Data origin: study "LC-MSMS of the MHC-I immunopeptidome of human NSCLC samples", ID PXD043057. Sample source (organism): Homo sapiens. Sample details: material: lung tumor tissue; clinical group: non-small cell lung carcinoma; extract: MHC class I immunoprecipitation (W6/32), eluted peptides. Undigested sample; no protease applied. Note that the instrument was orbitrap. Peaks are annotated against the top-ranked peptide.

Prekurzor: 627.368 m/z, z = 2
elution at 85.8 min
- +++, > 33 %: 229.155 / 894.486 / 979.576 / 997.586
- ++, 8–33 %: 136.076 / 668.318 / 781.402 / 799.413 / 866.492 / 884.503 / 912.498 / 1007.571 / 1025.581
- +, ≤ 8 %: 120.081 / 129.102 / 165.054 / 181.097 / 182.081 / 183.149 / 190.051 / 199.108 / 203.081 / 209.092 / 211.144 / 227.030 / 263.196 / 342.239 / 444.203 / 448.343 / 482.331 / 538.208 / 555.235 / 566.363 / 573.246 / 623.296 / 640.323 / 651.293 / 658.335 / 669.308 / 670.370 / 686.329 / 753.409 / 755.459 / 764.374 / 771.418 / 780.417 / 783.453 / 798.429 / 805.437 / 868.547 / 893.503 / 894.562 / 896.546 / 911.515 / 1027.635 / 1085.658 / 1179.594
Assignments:
* 229.155 = y2 +PL
* 342.239 = y3 +L
* 1027.635 = y9
* 573.246 = b5
* 686.329 = b6 +L
* 799.413 = b7 +L
* 912.498 = b8 +L
* 1025.581 = b9 +L
* 211.144 = y2-H2O
* 209.092 = b2-H2O
* 555.235 = b5-H2O
* 668.318 = b6-H2O
* 669.308 = b6-NH3
* 781.402 = b7-H2O
* 894.486 = b8-H2O
* 1007.571 = b9-H2O
* 199.108 = a2
* 658.335 = a6
* 771.418 = a7
* 884.503 = a8
* 997.586 = a9
* 444.203 = internal PCSR
* 670.370 = internal PCSRLL
Peptide candidates:
#1 EPCSRLLLLPL [99%]
Modified residues: none | Elemental formula: C57H100N14O15S | Protein: TYRO protein tyrosine kinase-binding protein (TYROBP, O43914) | Residues: 5-15 | Observed mass: 1252.721 Da | Residues whose order the peaks leave open: E1-P2, C3-R5, P10-L11